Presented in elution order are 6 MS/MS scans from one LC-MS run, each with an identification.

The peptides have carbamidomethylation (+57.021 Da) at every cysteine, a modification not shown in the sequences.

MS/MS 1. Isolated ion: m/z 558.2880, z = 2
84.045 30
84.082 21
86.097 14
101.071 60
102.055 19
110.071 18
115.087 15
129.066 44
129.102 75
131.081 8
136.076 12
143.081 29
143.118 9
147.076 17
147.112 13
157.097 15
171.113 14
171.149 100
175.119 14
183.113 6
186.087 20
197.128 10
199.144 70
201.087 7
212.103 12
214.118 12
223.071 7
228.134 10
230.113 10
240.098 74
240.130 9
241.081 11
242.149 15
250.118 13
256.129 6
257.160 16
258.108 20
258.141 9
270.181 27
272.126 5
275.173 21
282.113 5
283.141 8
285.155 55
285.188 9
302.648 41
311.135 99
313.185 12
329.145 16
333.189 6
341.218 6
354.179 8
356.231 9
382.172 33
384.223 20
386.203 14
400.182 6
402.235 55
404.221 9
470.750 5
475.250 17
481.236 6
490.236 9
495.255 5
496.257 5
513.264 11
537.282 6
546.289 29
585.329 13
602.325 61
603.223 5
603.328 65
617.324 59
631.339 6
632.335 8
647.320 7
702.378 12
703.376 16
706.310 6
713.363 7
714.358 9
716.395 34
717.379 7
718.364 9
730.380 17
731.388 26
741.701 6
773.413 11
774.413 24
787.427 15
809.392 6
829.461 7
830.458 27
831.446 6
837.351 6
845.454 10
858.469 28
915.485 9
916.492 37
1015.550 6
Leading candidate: EQAAVAAAEQK (almost certain, 99%)
Mods: none
Backbone bonds with an ion: 9 of 10
Order taken from the database: E1-Q2
Fragment annotation: b3-H2O+ at 311.135, y1-H2O+ at 129.102, b2-H2O+ at 240.098, imm(Q) at 101.071, y6+ at 617.324, y7+ at 716.395, b4-H2O+ at 382.172, imm(E-H2O) at 84.045, y5+ at 546.289, y9+ at 858.469, y2+ at 275.173, imm(K-NH3) at 84.082, b2+ at 258.108, a1+ at 102.055, y4+ at 475.250, b3+ at 329.145, y2-H2O+ at 257.160, y8+ at 787.427, int(AAV) at 242.149, y3-H2O+ at 386.203, y1+ at 147.112, int(AAVA) at 313.185, int(AAA) at 214.118, b2-NH3+ at 241.081, a2+ at 230.113, y2-NH3+ at 258.141, y3+ at 404.221, b4+ at 400.182, b5-H2O+ at 481.236, int(AAE) at 272.126

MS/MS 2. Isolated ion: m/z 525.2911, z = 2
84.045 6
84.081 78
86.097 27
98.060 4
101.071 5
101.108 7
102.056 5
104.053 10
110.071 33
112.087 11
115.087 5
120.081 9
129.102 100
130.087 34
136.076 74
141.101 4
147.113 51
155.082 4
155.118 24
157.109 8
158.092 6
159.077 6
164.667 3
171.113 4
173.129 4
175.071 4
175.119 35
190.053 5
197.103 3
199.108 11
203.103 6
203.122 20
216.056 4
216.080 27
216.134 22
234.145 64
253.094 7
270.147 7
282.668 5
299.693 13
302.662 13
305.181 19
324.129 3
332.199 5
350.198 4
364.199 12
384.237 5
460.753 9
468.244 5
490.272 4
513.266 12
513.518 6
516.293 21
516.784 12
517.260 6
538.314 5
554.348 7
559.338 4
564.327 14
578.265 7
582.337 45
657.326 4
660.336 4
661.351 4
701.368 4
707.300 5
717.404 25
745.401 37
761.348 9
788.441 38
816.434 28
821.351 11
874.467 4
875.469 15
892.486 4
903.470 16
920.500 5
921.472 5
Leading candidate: RGIGPTYASK (almost certain, 99%)
Mods: none
Backbone bonds with an ion: 5 of 9
Order taken from the database: R1-G4, P5-T6
Fragment annotation: y1-H2O+ at 129.102, imm(K-NH3) at 84.081, imm(Y) at 136.076, y2+ at 234.145, y1+ at 147.113, b6+ at 582.337, a8+ at 788.441, b7+ at 745.401, y1-NH3+ at 130.087, b8+ at 816.434, imm(L/I) at 86.097, a7+ at 717.404, y2-H2O+ at 216.134, prec-H2O++ at 516.293, y3+ at 305.181, b9+ at 903.470, y9-H2O+ at 875.469, b6-H2O+ at 564.327, b7-H2O++ at 364.199, prec-NH3++ at 516.784, imm(R-NH3) at 112.087, int(PT) at 199.108, imm(K) at 101.108, int(AS) at 159.077, b4+ at 384.237, b6-H2O++ at 282.668, y4+ at 468.244, int(GI) at 171.113, int(GP) at 155.082, b2-NH3+ at 197.103

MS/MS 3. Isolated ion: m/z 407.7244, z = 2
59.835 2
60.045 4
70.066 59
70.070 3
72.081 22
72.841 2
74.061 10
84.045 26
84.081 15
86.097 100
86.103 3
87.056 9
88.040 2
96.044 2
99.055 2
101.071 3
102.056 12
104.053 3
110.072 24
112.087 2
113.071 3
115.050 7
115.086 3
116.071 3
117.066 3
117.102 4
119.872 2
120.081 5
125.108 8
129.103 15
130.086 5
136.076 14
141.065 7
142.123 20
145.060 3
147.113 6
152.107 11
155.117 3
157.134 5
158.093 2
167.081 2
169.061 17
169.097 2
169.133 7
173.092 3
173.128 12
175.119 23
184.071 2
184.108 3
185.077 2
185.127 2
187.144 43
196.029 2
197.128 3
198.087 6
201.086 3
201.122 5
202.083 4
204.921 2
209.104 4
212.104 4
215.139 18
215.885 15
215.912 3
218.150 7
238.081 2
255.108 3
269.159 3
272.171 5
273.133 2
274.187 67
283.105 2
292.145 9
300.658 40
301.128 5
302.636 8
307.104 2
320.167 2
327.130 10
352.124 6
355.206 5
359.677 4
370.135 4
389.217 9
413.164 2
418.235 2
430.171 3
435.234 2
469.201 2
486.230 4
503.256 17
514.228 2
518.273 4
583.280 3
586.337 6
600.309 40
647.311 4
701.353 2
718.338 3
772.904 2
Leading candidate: LTPNDVR (almost certain, 99%)
Mods: none
Backbone bonds with an ion: 6 of 6
Order taken from the database: none
Fragment annotation: imm(L/I) at 86.097, y2+ at 274.187, imm(P) at 70.066, a2+ at 187.144, y5+ at 600.309, y5++ at 300.658, y1+ at 175.119, imm(V) at 72.081, b2+ at 215.139, y4+ at 503.256, imm(T) at 74.061, int(PND) at 327.130, imm(N) at 87.056, y5-NH3++ at 292.145, y3+ at 389.217, int(PN) at 212.104, y4-NH3+ at 486.230, y5-NH3+ at 583.280, int(PN-CO) at 184.108, b2-H2O+ at 197.128, y6+ at 701.353, imm(R-NH3) at 112.087, y1-NH3+ at 158.093, imm(D) at 88.040

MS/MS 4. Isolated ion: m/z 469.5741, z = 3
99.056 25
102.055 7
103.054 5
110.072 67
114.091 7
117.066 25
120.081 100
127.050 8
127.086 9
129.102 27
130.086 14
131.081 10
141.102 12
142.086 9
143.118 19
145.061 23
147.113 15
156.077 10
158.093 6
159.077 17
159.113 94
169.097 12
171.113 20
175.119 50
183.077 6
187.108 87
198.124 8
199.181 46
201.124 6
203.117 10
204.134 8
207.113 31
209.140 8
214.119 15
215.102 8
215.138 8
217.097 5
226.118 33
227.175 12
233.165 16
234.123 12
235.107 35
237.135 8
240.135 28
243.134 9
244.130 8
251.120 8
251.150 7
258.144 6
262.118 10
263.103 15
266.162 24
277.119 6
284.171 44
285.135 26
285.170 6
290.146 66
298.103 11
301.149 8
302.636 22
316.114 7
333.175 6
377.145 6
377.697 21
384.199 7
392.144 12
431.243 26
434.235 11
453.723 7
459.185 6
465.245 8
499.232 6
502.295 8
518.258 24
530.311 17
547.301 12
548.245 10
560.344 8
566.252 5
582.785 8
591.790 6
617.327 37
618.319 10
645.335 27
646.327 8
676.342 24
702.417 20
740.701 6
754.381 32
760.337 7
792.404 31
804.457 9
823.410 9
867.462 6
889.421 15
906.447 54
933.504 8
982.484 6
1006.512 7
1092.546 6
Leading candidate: GSVASVNFDVFHK (almost certain, 99%)
Mods: none
Backbone bonds with an ion: 10 of 12
Order taken from the database: G1-S2, S5-V6
Fragment annotation: imm(F) at 120.081, imm(H) at 110.072, y7+ at 906.447, y2+ at 284.171, b3-H2O+ at 226.118, y6+ at 792.404, int(SVA-H2O) at 240.135, y1-H2O+ at 129.102, y5+ at 645.335, y3+ at 431.243, a2+ at 117.066, y2-H2O+ at 266.162, b2+ at 145.061, y4+ at 530.311, y7-NH3+ at 889.421, y1+ at 147.113, y1-NH3+ at 130.086, b3+ at 244.130, int(SVN) at 301.149, b2-H2O+ at 127.050, y7++ at 453.723, int(NFD) at 377.145, int(SVA) at 258.144, int(DVFH) at 499.232, y9+ at 1092.546

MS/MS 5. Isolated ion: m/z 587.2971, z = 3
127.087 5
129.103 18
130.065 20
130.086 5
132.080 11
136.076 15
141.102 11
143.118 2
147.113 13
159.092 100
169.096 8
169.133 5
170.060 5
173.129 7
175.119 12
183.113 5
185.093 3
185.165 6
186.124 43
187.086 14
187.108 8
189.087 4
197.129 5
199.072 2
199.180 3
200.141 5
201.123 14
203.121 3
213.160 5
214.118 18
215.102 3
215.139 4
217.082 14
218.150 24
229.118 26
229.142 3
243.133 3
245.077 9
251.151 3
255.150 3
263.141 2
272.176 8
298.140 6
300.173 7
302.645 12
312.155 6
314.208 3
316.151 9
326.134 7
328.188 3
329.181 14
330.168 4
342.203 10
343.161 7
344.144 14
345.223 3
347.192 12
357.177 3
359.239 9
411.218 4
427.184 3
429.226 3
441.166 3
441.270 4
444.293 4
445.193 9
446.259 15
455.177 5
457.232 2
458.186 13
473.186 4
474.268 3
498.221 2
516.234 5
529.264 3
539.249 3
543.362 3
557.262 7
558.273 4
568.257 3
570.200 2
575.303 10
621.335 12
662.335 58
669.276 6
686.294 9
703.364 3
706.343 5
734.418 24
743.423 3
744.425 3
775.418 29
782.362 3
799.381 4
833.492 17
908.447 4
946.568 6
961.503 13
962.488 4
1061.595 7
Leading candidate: NVEDVELWLSEVEAK (almost certain, 99%)
Mods: none
Backbone bonds with an ion: 12 of 14
Order taken from the database: N1-V2, V5-E6
Fragment annotation: imm(W) at 159.092, y6+ at 662.335, a2+ at 186.124, y7+ at 775.418, y2+ at 218.150, b2+ at 214.118, y1-H2O+ at 129.103, y4+ at 446.259, y3-H2O+ at 329.181, int(SE) at 217.082, y2-NH3+ at 201.123, int(VED) at 344.144, y1+ at 147.113, y8+ at 961.503, b4+ at 458.186, y3+ at 347.192, y5+ at 575.303, b6+ at 686.294, int(SEV) at 316.151, int(ED) at 245.077, int(SEVE) at 445.193, int(DV-CO) at 187.108, b3-NH3+ at 326.134, b3+ at 343.161, b6-NH3+ at 669.276, int(SEV-H2O) at 298.140, y1-NH3+ at 130.086, y2-H2O+ at 200.141, b7+ at 799.381, int(EDVE) at 473.186, int(EL-CO) at 215.139, int(SE-CO) at 189.087, y5-NH3+ at 558.273, y3-NH3+ at 330.168, int(DV) at 215.102, b5-H2O+ at 539.249, b7-NH3+ at 782.362, int(EL) at 243.133, b4-NH3+ at 441.166, int(DVEL) at 457.232, int(SE-H2O) at 199.072
Probable co-eluting peptide: IDIVLFDALR, charge 2, m/z 587.85; its peaks: y1+ at 175.119, b2+ at 229.118, b3+ at 342.203, y3+ at 359.239, b4+ at 441.270, y4+ at 474.268, y5+ at 621.335, y6+ at 734.418, y7+ at 833.492, y8+ at 946.568, y9+ at 1061.595

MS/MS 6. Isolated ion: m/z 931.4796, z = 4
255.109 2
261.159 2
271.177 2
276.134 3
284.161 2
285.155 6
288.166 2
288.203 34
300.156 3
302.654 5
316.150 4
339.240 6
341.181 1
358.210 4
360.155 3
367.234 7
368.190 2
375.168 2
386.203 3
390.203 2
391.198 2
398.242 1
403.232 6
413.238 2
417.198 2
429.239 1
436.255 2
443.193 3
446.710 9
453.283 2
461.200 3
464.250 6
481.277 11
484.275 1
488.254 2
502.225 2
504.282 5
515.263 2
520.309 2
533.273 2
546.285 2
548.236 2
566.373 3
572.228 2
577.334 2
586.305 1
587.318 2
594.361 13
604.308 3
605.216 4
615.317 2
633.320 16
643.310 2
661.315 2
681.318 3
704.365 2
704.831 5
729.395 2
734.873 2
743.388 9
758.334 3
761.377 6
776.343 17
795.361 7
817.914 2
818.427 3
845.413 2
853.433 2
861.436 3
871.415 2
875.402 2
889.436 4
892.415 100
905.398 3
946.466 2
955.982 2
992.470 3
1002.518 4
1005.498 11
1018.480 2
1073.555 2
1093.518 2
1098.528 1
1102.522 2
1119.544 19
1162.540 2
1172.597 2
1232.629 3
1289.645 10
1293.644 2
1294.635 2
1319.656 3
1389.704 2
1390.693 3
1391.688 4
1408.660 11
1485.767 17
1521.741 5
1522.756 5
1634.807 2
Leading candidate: DKFLEPDFTSLDIIAFGASGLPVGINIPNYDDIR (almost certain, 99%)
Mods: none
Backbone bonds with an ion: 21 of 33
Order taken from the database: D1-F3, P6-D7, S10-L11, F16-L21, P22-V23, Y30-D31, I33-R34
Fragment annotation: y7+ at 892.415, y2+ at 288.203, y9+ at 1119.544, y13+ at 1485.767, b5+ at 633.320, int(PVGINI) at 594.361, b12+ at 1408.660, y8+ at 1005.498, int(PVGIN) at 481.277, y11+ at 1289.645, y13++ at 743.388, y7++ at 446.710, y6+ at 795.361, int(GLPV) at 367.234, y3+ at 403.232, b13++ at 761.377, int(GIN) at 285.155, b4+ at 504.282, b13+ 13C at 1522.756, b13+ at 1521.741, b12++ at 704.831, int(PNYDD) at 605.216, int(SLD) at 316.150, y10+ at 1232.629, y5+ at 681.318, int(PDFT) at 461.200, int(PDF) at 360.155, y3-NH3+ at 386.203, int(AFG) at 276.134, b8+ at 992.470, y2-NH3+ at 271.177, b15++ at 853.433, b3+ at 391.198, b5-H2O+ at 615.317, int(FL) at 261.159, int(FLE) at 390.203, b7+ at 845.413, int(TSLD) at 417.198, y9-NH3+ at 1102.522, b9+ at 1093.518, int(DIIA) at 413.238, int(PDFTSL) at 661.315, int(PDFTS) at 548.236, b14++ at 817.914, b11+ at 1293.644, b10-H2O+ at 1162.540, b17-H2O++ at 946.466, y13-NH3++ at 734.873, int(PNY) at 375.168, int(GINI) at 398.242

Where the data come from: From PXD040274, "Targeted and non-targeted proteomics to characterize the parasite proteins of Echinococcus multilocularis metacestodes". The sample was prepared from Echinococcus multilocularis. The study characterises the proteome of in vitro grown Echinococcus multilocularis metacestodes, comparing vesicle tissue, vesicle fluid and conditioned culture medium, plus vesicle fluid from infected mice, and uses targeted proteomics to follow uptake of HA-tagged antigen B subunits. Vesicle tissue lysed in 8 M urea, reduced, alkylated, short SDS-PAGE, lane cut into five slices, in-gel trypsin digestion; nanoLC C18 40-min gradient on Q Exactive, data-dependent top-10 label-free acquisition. Sample conditions: material: metacestode vesicle tissue; method: nanoLC C18, Q Exactive, data-dependent label-free. The peptides come from proteins digested with trypsin. Fragmentation = HCD.